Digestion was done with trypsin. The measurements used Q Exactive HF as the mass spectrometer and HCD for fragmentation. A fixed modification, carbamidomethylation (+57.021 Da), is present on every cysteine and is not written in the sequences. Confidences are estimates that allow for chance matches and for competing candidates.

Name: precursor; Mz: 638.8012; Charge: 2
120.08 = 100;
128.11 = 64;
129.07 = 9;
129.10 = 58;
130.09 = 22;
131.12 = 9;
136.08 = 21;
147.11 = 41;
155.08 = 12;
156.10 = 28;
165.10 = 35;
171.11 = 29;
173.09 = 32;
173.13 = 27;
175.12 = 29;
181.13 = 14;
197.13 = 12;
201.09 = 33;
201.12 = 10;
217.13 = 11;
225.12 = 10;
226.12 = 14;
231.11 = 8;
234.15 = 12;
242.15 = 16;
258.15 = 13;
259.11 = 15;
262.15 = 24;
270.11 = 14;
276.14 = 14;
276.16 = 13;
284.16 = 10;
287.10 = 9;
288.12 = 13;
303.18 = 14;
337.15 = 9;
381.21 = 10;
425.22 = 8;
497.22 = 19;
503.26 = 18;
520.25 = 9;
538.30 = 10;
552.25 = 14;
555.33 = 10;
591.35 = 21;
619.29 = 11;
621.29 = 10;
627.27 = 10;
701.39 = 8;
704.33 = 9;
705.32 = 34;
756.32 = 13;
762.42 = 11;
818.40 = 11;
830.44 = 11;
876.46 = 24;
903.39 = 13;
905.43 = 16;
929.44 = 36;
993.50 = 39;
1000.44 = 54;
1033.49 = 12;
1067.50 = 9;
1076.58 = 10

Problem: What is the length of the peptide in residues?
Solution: The peptide is 10 residues long.

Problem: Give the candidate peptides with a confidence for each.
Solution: (+42.01)-IQPQM(+15.99)DMVEK - fairly high / (+42.01)-IQPQMDM(+15.99)VEK - very low
Same sequence; the site is what is uncertain.

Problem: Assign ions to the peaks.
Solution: 128.11 a1, 129.10 y1-H2O, 130.09 y1-NH3, 147.11 y1, 156.10 b1, 258.15 y2-H2O, 276.16 y2, 284.16 b2, 381.21 b3, 497.22 y8++, 552.25 y9-H2O++, 621.29 y5, 704.33 y6-CH4SO, 929.44 y8-CH4SO

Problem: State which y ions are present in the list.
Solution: y1, y2, y5 and y8.

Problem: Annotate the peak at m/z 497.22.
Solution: m/z 497.22 is y8++: the last 8 residues (PQMDMVEK), charge 2+.

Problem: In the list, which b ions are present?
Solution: b1, b2 and b3.